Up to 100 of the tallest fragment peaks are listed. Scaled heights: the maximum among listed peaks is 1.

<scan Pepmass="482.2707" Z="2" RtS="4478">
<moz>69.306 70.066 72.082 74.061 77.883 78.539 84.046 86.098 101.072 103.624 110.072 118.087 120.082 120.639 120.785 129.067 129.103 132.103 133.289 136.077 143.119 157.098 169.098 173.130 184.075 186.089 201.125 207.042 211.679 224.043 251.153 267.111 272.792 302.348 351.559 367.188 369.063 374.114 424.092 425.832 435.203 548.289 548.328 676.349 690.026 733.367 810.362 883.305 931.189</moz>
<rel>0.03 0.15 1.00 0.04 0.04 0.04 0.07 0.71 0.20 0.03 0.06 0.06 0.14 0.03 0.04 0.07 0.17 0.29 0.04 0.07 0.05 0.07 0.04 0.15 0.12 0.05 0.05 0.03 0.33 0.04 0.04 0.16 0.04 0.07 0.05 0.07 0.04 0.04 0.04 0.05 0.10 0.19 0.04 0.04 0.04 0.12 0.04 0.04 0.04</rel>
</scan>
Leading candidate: HEPAIQGVL
Confidence: 99%
Molecular formula: C43H70N12O13; Explained intensity: 64%; Bond coverage: 6 of 8; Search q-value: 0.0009; Protein: Spectrin alpha chain, non-erythrocytic 1 (SPTAN1, Q13813); Residues: 1816-1824; Protein's organism: Homo sapiens; Observed mass: 962.527 Da
Assignments: immonium P (70.07) | immonium V (72.08) | immonium E-H2O (84.05) | immonium L/I (86.10) | immonium Q (101.07) | immonium H (110.07) | internal GV-CO (129.10) | y1 (132.10) | internal GV (157.10) | internal PA (169.10) | internal QG (186.09) | b2 (267.11) | b7²⁺ (367.19) | b4 (435.20) | b5 (548.29) | b6 (676.35) | b7 (733.37)

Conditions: This one is from Homo sapiens. HLA-I complexes immunoprecipitated with cross-linked W6/32 antibody from 10^8 cells, C18 desalting, iRT spike-in; Easy-nLC 1200 with 450 mm C18 column, 120 min gradient, Q Exactive HF-X, DDA Top20 and DIA. Recorded for this sample: strain: HAP1; material: cultured cells; extract: HLA class I immunopeptides (W6/32 immunoprecipitation). These peptides were analyzed without prior protease digestion. Dissociation method: HCD.